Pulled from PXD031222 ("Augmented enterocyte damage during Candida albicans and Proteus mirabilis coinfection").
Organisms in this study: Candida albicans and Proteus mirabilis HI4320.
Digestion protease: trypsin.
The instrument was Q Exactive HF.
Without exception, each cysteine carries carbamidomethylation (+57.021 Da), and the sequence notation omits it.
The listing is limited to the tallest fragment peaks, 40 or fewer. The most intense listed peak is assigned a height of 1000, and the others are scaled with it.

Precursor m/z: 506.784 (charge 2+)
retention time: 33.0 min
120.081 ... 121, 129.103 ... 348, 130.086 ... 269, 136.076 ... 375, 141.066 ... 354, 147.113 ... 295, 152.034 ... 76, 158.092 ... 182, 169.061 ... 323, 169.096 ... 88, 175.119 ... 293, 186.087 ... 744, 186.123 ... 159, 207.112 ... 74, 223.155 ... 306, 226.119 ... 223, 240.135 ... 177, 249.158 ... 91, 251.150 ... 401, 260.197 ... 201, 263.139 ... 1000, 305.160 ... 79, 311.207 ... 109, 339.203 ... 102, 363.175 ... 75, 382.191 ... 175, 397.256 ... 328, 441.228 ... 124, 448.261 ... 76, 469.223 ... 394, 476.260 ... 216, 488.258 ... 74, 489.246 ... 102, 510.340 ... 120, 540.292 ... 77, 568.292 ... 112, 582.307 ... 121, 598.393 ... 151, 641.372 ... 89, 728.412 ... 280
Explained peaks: 147.11 y1 +K | 260.20 y2 +I | 397.26 y3 +H | 510.34 y4 +I | 728.41 y6 +SM | 186.09 b2 +AN | 129.10 y1-H2O | 130.09 y1-NH3 | 169.06 b2-NH3 | 158.09 a2 | 382.19 int. MIH | 469.22 int. SMIH
Sequence: ANVSMIHIK
Chance of being right: 0.99
Runners-up: none in contention
Modified residues: none
Elemental formula: C44H77N13O12S
Monoisotopic mass: 1011.5535 Da
Matched intensity: 41%
Cleavages seen: 6 of 8
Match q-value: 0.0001
Protein's organism: Proteus mirabilis
Precursor neutral mass: 1011.553 Da
Order taken from the database: A1-N2, S4-M5